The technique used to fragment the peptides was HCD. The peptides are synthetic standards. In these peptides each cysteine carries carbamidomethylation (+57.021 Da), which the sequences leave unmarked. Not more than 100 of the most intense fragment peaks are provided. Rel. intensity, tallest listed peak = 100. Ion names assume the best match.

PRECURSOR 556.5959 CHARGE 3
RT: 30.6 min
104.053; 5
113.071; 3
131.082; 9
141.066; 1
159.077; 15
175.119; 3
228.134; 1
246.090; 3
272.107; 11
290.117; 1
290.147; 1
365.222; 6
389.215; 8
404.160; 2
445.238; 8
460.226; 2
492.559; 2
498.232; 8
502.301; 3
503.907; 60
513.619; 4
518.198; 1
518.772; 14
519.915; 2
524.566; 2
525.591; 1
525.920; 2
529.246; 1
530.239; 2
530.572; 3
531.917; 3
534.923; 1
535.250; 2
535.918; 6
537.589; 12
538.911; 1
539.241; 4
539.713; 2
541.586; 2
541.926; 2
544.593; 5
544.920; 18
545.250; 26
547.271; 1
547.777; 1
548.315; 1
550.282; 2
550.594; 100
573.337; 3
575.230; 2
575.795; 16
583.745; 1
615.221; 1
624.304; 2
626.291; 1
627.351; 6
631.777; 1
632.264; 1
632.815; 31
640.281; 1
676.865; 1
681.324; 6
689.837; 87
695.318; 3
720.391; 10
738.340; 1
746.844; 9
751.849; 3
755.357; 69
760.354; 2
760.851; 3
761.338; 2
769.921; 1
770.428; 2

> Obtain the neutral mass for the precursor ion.
Multiplying (m/z − 1.00728) by 3 gives a neutral mass of 1666.766 Da.

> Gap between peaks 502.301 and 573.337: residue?
For a gap of 71.036, the match is alanine (A), with residue mass 71.037.

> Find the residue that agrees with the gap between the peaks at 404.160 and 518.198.
The peaks are 114.038 apart, matching asparagine (N) with residue mass 114.043.

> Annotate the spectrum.
M immonium at 104.053; a2+ at 131.082; b2-H2O+ at 141.066; b2+ at 159.077; y1+ at 175.119; MN internal at 246.090; b3-H2O+ at 272.107; b3+ at 290.117; y2+ at 290.147; y6++ at 365.222; y3+ at 389.215; b4+ at 404.160; y7++ at 445.238; y11+++ at 460.226; y4+ at 502.301; y12+++ at 503.907; b5+ at 518.198; y8++ at 518.772; y13+++ at 537.589; b9-NH3++ at 539.713; precursor-H2O+++ at 550.594; y5+ at 573.337; b10-NH3++ at 575.230; y9++ at 575.795; b10++ at 583.745; b6-NH3+ at 615.221; y10-NH3++ at 624.304; b11-NH3++ at 631.777; y10++ at 632.815; y11-NH3++ at 681.324; y11++ at 689.837; y12-NH3++ at 746.844; y12++ at 755.357

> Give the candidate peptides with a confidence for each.
GTMNNNFCRALVDR [0.99]